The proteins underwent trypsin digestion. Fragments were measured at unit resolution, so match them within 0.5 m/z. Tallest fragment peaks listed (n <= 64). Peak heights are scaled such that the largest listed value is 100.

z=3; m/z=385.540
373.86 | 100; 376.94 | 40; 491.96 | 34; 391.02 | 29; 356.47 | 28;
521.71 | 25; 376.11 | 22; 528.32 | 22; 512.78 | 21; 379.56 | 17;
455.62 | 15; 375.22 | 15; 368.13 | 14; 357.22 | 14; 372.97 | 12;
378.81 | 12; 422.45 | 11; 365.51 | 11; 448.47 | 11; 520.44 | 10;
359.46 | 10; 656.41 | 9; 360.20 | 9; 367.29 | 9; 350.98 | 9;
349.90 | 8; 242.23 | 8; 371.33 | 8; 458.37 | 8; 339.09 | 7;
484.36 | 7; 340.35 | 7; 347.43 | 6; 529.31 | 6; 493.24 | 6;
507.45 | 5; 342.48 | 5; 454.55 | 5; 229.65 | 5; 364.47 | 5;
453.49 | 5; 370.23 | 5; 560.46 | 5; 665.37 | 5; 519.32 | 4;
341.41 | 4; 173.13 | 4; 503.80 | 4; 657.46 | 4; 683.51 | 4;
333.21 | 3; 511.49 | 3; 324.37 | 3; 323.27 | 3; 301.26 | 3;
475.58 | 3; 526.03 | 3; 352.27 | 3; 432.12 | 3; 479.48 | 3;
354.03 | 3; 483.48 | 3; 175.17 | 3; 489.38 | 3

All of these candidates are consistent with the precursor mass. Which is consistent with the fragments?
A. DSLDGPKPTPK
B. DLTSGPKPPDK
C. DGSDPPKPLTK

Answer: C

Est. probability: 99%
Explained peaks:
173.13 b2
375.22 b4
379.56 prec-H2O 3+
391.02 y7 2+
448.47 y8 2+
458.37 y4
491.96 y9 2+
520.44 y10 2+
683.51 y6